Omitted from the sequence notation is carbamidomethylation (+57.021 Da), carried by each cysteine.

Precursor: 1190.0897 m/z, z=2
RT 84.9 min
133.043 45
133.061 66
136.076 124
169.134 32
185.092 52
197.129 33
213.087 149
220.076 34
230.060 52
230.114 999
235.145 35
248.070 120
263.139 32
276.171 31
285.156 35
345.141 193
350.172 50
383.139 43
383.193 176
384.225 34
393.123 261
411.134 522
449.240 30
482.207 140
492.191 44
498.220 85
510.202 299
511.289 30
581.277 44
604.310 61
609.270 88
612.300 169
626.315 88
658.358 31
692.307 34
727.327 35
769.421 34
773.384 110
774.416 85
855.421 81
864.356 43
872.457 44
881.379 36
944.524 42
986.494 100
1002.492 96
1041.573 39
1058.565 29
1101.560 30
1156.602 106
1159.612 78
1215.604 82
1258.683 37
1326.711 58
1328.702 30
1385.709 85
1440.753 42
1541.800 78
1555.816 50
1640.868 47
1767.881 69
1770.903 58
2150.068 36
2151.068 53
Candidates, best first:
1. CSYVVTNGLGINVFKDPVADPN - secure
Monoisotopic mass: 2378.1576 Da
Error: +3.0 ppm
Backbone bonds with an ion: 16 of 21
Stretches of unproven order: C1-S2, T6-N7, G10-I11, P17-A19
Marked peaks:
  230.11 y2
  411.13 b3
  510.20 b4
  393.12 b3-H2O
  345.14 y3
  383.19 internal DPVA
  612.30 y6
  213.09 y2-NH3
  482.21 a4
  136.08 immonium Y
  248.07 b2
  1002.49 y9
  609.27 b5
  1385.71 y13
  498.22 y5-NH3
  1215.60 y11
  855.42 y8
  1767.88 b16
  133.06 y1
  1770.90 y17
  2151.07 b20 M+1
  230.06 b2-H2O
  350.17 internal SYV
  1555.82 y15
  133.04 a1
  581.28 a5
  492.19 b4-H2O
  864.36 b8-NH3
  383.14 a3
  2150.07 b20
  881.38 b8
  235.15 internal YV-CO
  727.33 y7
  285.16 internal NGL
  220.08 a2
  692.31 b6-H2O
  384.23 internal GINV
  197.13 internal PV
  169.13 internal PV-CO
  263.14 internal YV
  276.17 internal FK
  1101.56 y10
  449.24 internal SYVV

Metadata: Sample origin: Homo sapiens. How were the ions fragmented? By HCD.